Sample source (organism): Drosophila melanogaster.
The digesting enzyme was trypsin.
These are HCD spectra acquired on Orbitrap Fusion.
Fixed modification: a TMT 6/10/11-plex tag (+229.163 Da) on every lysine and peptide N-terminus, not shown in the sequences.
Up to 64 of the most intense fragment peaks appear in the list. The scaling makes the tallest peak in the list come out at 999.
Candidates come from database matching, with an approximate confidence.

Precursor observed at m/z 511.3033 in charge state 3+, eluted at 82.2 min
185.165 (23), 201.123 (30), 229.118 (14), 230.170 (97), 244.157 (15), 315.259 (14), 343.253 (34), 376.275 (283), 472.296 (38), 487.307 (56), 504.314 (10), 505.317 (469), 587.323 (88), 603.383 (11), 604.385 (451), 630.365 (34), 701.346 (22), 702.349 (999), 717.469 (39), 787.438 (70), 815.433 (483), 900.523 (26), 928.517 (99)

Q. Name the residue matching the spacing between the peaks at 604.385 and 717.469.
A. The gap is 113.084, which matches leucine or isoleucine (L/I), residue mass 113.084.

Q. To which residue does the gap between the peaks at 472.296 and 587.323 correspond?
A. The gap amounts to 115.027; the matching residue is aspartate (D) at residue mass 115.027.

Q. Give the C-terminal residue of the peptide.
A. Lysine, K.

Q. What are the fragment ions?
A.
y1 +K 376.275
y2 +E 505.317
y3 +V 604.385
y4 +I 717.469
b1 +L 343.253
b2 +E 472.296
b3 +D 587.323
b4 +D 702.349
b5 +L 815.433
b6 +I 928.517
y2-H2O 487.307
y2-H2O^2 244.157
a1 315.259
a5 787.438
a6 900.523
int. DL-CO 201.123
int. DL 229.118
cleaved tag 230.170

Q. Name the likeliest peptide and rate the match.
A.
1. LEDDLIVEK: 99%

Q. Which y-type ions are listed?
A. y1, y2, y3 and y4.